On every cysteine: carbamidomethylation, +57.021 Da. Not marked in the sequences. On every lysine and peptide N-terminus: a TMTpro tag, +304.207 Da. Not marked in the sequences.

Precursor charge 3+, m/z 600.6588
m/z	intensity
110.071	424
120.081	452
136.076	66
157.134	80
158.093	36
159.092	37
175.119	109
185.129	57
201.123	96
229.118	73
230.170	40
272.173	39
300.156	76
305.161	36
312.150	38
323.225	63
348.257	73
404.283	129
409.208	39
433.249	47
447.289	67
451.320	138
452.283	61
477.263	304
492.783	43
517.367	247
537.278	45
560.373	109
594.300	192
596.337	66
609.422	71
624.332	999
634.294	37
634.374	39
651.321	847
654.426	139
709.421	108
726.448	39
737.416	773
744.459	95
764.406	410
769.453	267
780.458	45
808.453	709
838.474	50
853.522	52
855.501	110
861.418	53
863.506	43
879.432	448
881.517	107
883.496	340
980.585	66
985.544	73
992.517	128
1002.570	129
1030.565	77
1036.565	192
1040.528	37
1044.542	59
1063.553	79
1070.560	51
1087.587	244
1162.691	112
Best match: GDFLALDLGGTNFR
Confidence in the match: firm, 99%
Modifications: only the fixed ones | Calculated monoisotopic mass: 1798.9538 Da | Precursor error: +0.4 ppm | Share of listed intensity explained: 63% | Backbone bonds with an ion: 10 of 13 | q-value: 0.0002 | Observed mass: 1798.955 Da
Assignments:
mz,ion
624.332,b3
651.321,y6
737.416,b4
808.453,b5
120.081,immonium F
879.432,y8
764.406,y7
477.263,b2
594.300,y5
1036.565,b7
992.517,y9
175.119,y1
709.421,a4
201.123,internal LD-CO
157.134,internal LA-CO
1063.553,y10
300.156,internal ALD
229.118,internal LD
596.337,a3
185.129,internal LA
861.418,y8-H2O
780.458,a5
537.278,y4
634.294,y6-NH3
305.161,y2-NH3
158.093,y1-NH3

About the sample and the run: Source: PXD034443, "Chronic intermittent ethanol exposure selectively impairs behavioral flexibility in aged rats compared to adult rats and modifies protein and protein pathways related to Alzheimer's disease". Sample: Rattus norvegicus. Recorded for this sample: material: hippocampus; time: aged (70 weeks old at start); tmt mix: ethanol gavage and water gavage rats; fraction: 7. Protein cleavage by trypsin. Which instrument? Q Exactive HF.